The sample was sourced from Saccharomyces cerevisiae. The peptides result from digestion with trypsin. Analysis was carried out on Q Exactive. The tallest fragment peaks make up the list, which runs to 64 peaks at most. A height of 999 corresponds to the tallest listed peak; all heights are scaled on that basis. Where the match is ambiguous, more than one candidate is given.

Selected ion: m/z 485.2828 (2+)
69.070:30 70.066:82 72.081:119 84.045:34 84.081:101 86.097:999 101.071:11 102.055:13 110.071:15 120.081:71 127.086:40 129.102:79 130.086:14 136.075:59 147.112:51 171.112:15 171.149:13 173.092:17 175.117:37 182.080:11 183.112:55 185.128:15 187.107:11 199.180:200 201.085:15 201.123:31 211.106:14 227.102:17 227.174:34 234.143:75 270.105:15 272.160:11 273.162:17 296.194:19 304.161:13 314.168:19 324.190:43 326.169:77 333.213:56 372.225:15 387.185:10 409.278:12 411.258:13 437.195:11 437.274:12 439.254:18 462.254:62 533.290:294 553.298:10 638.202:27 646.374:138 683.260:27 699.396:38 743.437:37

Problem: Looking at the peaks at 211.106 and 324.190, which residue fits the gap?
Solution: The residue matching the gap of 113.084 is leucine or isoleucine (L/I), residue mass 113.084.

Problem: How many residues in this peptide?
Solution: The peptide is 9 residues long.

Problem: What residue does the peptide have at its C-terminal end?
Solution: That is lysine (K).

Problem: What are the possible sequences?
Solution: [-17.0265]-QVIIAEVSK, probability 99%

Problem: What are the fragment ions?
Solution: imm V 72.081, a(1) 84.045, imm K-NH3 84.081, imm L/I 86.097, imm Q 101.071, imm E 102.055, y(1)-H2O 129.102, y(1)-NH3 130.086, y(1) 147.112, int(AE-CO) 173.092, a(2) 183.112, int(IA) 185.128, int(VS) 187.107, int(II-CO) 199.180, int(AE) 201.085, b(2) 211.106, int(II) 227.174, y(2) 234.143, a(3) 296.194, int(IAE) 314.168, b(3) 324.190, y(3) 333.213, int(AEVS) 387.185, a(4) 409.278, b(4) 437.274, y(4) 462.254, y(5) 533.290, y(6) 646.374

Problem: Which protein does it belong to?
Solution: Eukaryotic translation initiation factor 3 subunit A (RPG1, P38249), residues 699 to 707.

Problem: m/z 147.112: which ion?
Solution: Identity of m/z 147.112: y(1) - the last residue (K), charge 1+.